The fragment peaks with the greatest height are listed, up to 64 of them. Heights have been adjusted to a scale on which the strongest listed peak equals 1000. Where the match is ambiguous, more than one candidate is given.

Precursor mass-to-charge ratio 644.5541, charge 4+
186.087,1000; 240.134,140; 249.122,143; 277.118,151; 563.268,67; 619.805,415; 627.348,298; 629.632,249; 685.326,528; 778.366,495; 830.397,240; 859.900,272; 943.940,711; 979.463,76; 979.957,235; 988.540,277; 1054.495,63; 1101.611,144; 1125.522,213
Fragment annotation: 830.397 (y(7)); 1054.495 (y(9) +SH); 1125.522 (y(10) +A); 563.268 (y(10)^2); 619.805 (y(11)^2 +L); 685.326 (y(12)^2 +M); 778.366 (y(13)^2 +W); 859.900 (y(14)^2 +Y); 943.940 (y(16)^2 +PA); 629.632 (y(16)^3); 979.463 (y(17)^2 +A); 186.087 (b(2) +GQ); 240.134 (internal-APA); 249.122 (internal-FE-CO); 277.118 (internal-FE)
Assignment: GQFEGVAPAYWMLASHSC[+57.0215]TVHAR [0.90]
Chemical formula: C114H167N33O32S2
Theoretical neutral mass: 2574.1896 Da
Error: -0.9 ppm
Matched intensity: 83%
Backbone bonds with an ion: 10 of 22
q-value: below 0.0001
Protein match: Uncharacterized protein (PP_0020, Q88RV9)
Position in protein: 42-64
Order not shown by the fragments: G1-Q2, F3-V6, P8-A9, S15-H16, S17-R23

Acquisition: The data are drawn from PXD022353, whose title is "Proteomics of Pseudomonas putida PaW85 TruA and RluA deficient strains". Derived from Pseudomonas putida KT2440. The sample: strain: PaW85 (KT2440 isogenic); material: whole cells; genotype: wild type; medium: M9 glucose + casamino acids; time: mid-log phase. Peptides were produced with trypsin as the protease. Measured on LTQ Orbitrap XL.